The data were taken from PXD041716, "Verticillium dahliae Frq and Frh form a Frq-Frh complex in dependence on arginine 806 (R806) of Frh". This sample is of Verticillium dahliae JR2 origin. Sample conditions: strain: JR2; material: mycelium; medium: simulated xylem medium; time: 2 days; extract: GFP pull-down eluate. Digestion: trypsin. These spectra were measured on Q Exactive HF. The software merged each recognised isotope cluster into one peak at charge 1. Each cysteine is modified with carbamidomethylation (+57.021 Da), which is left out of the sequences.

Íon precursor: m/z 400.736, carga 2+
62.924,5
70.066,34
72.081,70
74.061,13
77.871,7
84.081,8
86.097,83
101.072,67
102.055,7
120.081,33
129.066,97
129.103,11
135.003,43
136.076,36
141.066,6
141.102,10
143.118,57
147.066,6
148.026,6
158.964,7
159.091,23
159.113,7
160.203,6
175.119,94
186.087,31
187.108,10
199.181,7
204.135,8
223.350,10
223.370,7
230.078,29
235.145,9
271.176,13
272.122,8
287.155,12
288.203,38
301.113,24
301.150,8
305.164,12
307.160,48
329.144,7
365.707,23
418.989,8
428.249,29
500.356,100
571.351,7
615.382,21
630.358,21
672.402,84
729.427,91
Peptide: AGGDVLIR
Est. probability: 99%
Mods: none
Theoretical neutral mass: 799.4552 Da
Matched intensity: 61%
Bond coverage: 6 of 7
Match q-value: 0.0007
Fragment assignments:
- 500.356: y4
- 129.066: b2
- 175.119: y1
- 729.427: y7
- 672.402: y6
- 86.097: imm. L/I
- 72.081: imm. V
- 101.072: a2
- 288.203: y2
- 186.087: b3
- 230.078: GGD internal
- 301.113: b4
- 615.382: y5
- 271.176: y2-NH3
- 272.122: GDV internal
- 329.144: GGDV internal